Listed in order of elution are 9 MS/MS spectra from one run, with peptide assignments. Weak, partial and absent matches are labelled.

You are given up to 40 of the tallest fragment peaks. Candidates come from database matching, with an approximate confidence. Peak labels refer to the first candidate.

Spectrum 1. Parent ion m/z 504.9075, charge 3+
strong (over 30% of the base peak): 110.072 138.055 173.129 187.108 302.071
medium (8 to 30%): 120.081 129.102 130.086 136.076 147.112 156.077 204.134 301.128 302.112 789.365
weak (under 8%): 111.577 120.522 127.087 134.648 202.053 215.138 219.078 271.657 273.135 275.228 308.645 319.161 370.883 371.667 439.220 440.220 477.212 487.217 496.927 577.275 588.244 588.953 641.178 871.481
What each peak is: no assignments
Proposed peptide: none found

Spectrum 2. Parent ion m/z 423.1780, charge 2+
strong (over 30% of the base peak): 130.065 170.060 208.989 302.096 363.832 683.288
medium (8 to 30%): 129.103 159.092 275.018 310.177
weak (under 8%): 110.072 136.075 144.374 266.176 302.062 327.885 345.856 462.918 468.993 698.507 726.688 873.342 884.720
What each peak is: no assignments
Proposed peptide: no peptide assigned

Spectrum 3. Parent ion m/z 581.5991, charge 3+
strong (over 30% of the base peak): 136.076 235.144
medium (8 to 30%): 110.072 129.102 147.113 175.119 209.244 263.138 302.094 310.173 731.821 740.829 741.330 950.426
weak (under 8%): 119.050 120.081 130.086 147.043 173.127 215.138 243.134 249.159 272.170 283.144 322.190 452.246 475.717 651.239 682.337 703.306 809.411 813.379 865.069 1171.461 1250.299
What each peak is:
147.113: y1+
310.173: y2+
452.246: y4+
682.337: y6+
740.829: y13++
263.138: b2+
129.102: y1-H2O+
130.086: y1-NH3+
703.306: y12-H2O++
731.821: y13-H2O++
235.144: a2+
110.072: imm. H
136.076: imm. Y
741.330: y13++ M+1
Proposed peptide: YVGWDGVHM(+15.99)TEAAYK
Estimated probability: 45%
Not ruled out: YVGW(+15.99)DGVHMTEAAYK [40%]
The doubt is over which residue is modified.

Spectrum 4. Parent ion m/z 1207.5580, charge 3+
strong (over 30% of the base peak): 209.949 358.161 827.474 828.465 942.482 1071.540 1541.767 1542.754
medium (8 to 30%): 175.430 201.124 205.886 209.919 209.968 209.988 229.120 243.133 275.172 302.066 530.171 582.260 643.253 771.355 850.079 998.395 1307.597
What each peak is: no assignments
Proposed peptide: no confident match

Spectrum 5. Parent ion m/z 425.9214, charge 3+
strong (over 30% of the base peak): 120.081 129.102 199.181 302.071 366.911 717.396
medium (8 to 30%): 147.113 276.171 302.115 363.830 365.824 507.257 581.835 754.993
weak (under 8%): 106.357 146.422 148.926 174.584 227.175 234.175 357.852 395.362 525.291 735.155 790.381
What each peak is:
147.113: y1+
507.257: y4+
717.396: y6+
525.291: y9++
581.835: y10++
227.175: b2+
129.102: y1-H2O+
199.181: a2+
120.081: imm. F
Proposed peptide: LLGFKPLSC(+57.02)LK
Estimated probability: 90%
Molecular formula: C60H102N14O14S
Precursor error: +0.2 ppm

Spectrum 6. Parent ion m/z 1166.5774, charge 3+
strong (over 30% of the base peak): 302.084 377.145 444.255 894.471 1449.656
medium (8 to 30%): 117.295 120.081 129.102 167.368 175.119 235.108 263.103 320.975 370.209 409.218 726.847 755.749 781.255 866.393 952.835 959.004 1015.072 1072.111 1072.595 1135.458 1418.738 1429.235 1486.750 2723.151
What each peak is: no assignments
Proposed peptide: not identified

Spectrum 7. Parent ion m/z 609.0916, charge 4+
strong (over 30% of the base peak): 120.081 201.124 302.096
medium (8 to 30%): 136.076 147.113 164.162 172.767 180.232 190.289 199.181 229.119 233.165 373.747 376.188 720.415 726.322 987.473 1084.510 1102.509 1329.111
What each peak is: no assignments
Proposed peptide: no peptide assigned

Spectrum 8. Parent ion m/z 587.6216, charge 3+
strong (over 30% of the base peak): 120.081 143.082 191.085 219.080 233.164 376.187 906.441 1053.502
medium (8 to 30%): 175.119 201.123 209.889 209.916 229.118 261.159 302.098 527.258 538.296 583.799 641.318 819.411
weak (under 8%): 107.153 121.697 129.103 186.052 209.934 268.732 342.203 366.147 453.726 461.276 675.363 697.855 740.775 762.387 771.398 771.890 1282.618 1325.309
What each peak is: no assignments
Proposed peptide: not identified

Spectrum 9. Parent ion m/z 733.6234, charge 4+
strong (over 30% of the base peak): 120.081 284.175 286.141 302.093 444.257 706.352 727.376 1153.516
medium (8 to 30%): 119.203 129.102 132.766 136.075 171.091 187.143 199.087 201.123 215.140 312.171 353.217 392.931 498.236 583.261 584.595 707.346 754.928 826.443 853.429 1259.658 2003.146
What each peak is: no assignments
Proposed peptide: unknown

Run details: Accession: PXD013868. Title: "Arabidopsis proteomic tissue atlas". The sample was prepared from Arabidopsis thaliana. The sample: strain: Columbia-0; genotype: wild type. Proteolysis: trypsin. Instrument: Q Exactive HF; fragmentation: HCD.